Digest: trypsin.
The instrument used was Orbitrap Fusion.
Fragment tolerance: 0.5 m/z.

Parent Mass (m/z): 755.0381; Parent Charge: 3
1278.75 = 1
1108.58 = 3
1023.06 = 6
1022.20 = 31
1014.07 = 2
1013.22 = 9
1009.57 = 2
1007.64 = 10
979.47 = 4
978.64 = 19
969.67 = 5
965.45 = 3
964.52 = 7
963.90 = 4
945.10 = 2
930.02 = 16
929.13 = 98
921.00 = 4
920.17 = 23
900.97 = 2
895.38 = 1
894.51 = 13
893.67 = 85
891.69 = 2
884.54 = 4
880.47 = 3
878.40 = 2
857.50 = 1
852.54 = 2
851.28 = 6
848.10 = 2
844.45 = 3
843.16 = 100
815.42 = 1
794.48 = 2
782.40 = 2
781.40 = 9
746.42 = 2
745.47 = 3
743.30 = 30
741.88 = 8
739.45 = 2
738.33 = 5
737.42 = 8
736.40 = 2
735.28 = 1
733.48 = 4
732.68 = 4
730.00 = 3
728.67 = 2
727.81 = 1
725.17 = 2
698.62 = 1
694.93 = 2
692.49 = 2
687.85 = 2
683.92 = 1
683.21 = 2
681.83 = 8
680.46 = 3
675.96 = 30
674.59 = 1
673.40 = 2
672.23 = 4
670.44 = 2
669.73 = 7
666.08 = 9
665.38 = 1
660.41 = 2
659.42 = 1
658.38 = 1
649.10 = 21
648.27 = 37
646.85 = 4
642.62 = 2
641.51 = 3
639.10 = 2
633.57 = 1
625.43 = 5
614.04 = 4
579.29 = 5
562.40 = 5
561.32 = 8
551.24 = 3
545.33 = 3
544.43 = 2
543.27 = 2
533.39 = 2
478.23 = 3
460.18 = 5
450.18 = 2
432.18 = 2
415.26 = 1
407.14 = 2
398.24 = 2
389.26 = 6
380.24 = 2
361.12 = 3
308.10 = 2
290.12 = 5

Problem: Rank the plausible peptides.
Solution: GYSVATPEELQHAVTESFAAR
Conf.: confident

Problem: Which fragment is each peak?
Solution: y6 (680.46), y7 (781.40), y8 (880.47), y14^2 (794.48), y15^2 (843.16), y16^2 (893.67), y17^2 (929.13), y18^2 (978.64), y19^2 (1022.20), b3 (308.10), b4 (407.14), b5 (478.23), b6 (579.29), b13^2 (692.49), b14^2 (741.88), y17-H2O^2 (920.17), y19-H2O^2 (1013.22), b4-H2O (389.26), b5-H2O (460.18), b6-H2O (561.32), y7 isotope (782.40)